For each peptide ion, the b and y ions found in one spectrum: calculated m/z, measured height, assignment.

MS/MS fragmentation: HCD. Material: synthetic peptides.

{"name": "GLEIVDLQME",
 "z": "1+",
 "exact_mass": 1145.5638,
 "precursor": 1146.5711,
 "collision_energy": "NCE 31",
 "mz": [148.060, 171.113, 279.101, 300.155, 413.239, 512.308, 627.335, 740.419, 868.477],
 "rel_int": [90, 380, 110, 1000, 740, 220, 420, 230, 110],
 "ion": ["y_1", "b_2", "y_2", "b_3", "b_4", "b_5", "b_6", "b_7", "b_8"]}

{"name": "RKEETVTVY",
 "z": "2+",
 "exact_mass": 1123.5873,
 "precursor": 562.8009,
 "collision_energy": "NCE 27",
 "mz": [182.081, 281.150, 372.206, 382.197, 422.730, 472.264, 481.266, 543.289, 644.336, 743.405, 844.452, 943.521],
 "rel_int": [510, 460, 150, 70, 650, 930, 40, 90, 140, 680, 1000, 450],
 "ion": ["y_1", "y_2", "b_6++", "y_3", "b_7++", "b_8++", "y_4", "b_4", "b_5", "b_6", "b_7", "b_8"]}

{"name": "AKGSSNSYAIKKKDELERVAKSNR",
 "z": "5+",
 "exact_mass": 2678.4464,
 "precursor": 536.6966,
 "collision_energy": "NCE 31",
 "mz": [175.119, 200.139, 482.267, 524.965, 545.268, 567.664, 601.336, 605.358, 629.037, 632.300, 658.849, 683.392, 712.403, 722.897, 750.417, 779.428, 786.944, 850.992],
 "rel_int": [125, 188, 62, 125, 125, 312, 188, 312, 1000, 188, 188, 375, 250, 125, 125, 188, 125, 62],
 "ion": ["y_1", "b_2", "y_12+++", "y_13+++", "b_6", "y_14+++", "y_10++", "y_15+++", "y_16+++", "b_7", "y_11++", "y_17+++", "y_18+++", "y_12++", "y_19+++", "y_20+++", "y_13++", "y_14++"]}

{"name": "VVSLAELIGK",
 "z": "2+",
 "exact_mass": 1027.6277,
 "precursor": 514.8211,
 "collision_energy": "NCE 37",
 "mz": [147.113, 199.144, 204.134, 286.176, 317.218, 372.237, 399.260, 430.302, 559.345, 630.382, 743.466, 830.498, 929.567],
 "rel_int": [130, 1000, 740, 240, 860, 10, 100, 480, 250, 590, 150, 940, 90],
 "ion": ["y_1", "b_2", "y_2", "b_3", "y_3", "y_7++", "b_4", "y_4", "y_5", "y_6", "y_7", "y_8", "y_9"]}

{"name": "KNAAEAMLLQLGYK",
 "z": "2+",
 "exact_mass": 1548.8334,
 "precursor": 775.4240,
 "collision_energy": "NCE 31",
 "mz": [147.113, 310.176, 314.182, 367.198, 385.219, 480.282, 514.262, 585.299, 592.329, 608.340, 716.340, 721.424, 829.424, 834.508, 942.508, 965.549, 1036.586, 1070.566, 1165.629, 1183.650, 1236.666, 1240.672, 1307.703],
 "rel_int": [150, 100, 420, 290, 430, 340, 200, 150, 20, 230, 120, 330, 160, 250, 130, 340, 580, 70, 480, 60, 1000, 30, 320],
 "ion": ["y_1", "y_2", "b_3", "y_3", "b_4", "y_4", "b_5", "b_6", "b_11++", "y_5", "b_7", "y_6", "b_8", "y_7", "b_9", "y_8", "y_9", "b_10", "y_10", "b_11", "y_11", "b_12", "y_12"]}

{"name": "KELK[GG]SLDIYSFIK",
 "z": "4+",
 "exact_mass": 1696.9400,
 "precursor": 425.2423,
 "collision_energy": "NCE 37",
 "mz": [147.113, 204.136, 258.145, 260.197, 371.229, 407.265, 464.759, 494.297, 613.367, 657.361, 700.399, 770.445, 813.483, 928.510, 1041.594],
 "rel_int": [660, 30, 100, 660, 210, 270, 30, 1000, 170, 400, 100, 50, 50, 390, 30],
 "ion": ["y_1", "y_3++", "b_2", "y_2", "b_3", "y_3", "b_7++", "y_4", "b_4", "y_5", "b_5", "y_6", "b_6", "b_7", "b_8"]}

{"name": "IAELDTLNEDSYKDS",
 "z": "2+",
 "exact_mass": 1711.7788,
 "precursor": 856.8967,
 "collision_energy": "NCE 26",
 "mz": [185.128, 221.077, 314.171, 349.172, 427.255, 512.235, 542.282, 599.267, 643.330, 700.315, 714.294, 764.836, 800.355, 804.375, 843.337, 870.457, 957.380, 999.499, 1070.464, 1114.526, 1171.511, 1201.558, 1286.538, 1364.622, 1399.622, 1528.665, 1599.702],
 "rel_int": [790, 80, 1000, 380, 190, 170, 190, 210, 170, 40, 170, 90, 50, 90, 150, 30, 480, 50, 240, 40, 340, 30, 550, 30, 270, 200, 110],
 "ion": ["b_2", "y_2", "b_3", "y_3", "b_4", "y_4", "b_5", "y_5", "b_6", "y_12++", "y_6", "y_13++", "y_14++", "b_14++", "y_7", "b_8", "y_8", "b_9", "y_9", "b_10", "y_10", "b_11", "y_11", "b_12", "y_12", "y_13", "y_14"]}

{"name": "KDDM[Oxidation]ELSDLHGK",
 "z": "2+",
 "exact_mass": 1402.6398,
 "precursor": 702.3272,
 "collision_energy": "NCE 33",
 "mz": [147.113, 204.134, 244.129, 341.193, 359.156, 454.277, 506.192, 523.253, 569.304, 580.766, 600.764, 629.274, 635.234, 638.280, 656.336, 748.318, 769.420, 835.350, 898.463, 950.377, 1063.461, 1160.525, 1200.520, 1257.542, 1275.552],
 "rel_int": [82, 988, 224, 1000, 318, 659, 47, 24, 165, 24, 188, 165, 94, 188, 424, 118, 271, 59, 212, 388, 424, 94, 82, 24, 129],
 "ion": ["y_1", "y_2", "b_2", "y_3", "b_3", "y_4", "b_4", "y_9++", "y_5", "y_10++", "b_10++", "b_11++", "b_5", "y_11++", "y_6", "b_6", "y_7", "b_7", "y_8", "b_8", "b_9", "y_10", "b_10", "b_11", "y_11"]}